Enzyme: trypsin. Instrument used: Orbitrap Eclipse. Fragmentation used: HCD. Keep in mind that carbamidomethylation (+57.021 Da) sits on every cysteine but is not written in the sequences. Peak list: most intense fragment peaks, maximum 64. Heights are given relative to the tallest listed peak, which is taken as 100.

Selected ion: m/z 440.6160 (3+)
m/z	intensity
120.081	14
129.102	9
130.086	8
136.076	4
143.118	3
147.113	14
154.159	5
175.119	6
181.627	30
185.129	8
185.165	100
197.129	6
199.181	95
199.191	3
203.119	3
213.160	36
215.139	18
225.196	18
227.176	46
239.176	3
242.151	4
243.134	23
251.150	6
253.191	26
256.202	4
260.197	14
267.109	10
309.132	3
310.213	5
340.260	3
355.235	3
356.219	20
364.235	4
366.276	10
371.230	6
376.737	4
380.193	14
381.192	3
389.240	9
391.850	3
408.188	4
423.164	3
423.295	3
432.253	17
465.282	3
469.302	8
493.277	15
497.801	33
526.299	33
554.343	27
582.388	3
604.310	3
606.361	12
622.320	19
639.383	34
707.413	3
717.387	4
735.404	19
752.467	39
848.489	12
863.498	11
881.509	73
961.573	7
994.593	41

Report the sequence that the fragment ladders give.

The precursor m/z of 440.6160 at charge 3+ translates to a neutral mass of 1318.826 Da.

Series: y; read from: C-terminus; start: water plus a proton (19.018):
y1 147.113: +128.095 = K
y2 260.197: +113.084 = L/I
y3 389.240: +129.043 = E
y4 526.299: +137.059 = H
y5 639.383: +113.084 = L/I
y6 752.467: +113.084 = L/I
y7 881.509: +129.042 = E
y8 994.593: +113.084 = L/I
From the end of the y ladder to the whole peptide (MH+): 325.24 = unidentified residues

Together the steps give [325.24 Da]LELLHELK, with each open stretch written as its mass. L stands for leucine or isoleucine, which have the same mass.

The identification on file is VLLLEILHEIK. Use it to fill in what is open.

VLL weighs 325.237, for the gap of 325.24.
The peptide's calculated mass is 1318.822 Da.

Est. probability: 99%
Assignments: {"a2": 185.165, "internal-LL-28": 199.181, "y7": 881.509, "internal-LL": 227.176, "y8": 994.593, "y6": 752.467, "b2": 213.160, "y5": 639.383, "y4": 526.299, "y8^2": 497.801, "y9^2": 554.343, "internal-LE": 243.134, "internal-LLE": 356.219, "internal-LE-28": 215.139, "y7-18^2": 432.253, "internal-EILH": 493.277, "y1": 147.113, "y2": 260.197, "internal-LHE": 380.193, "y7-18": 863.498, "internal-HE": 267.109, "y3": 389.240, "y1-18": 129.102, "internal-LLLE": 469.302, "y1-17": 130.086, "internal-LH": 251.150, "y3-18": 371.230, "y6^2": 376.737, "internal-ILH": 364.235, "internal-LLL": 340.260}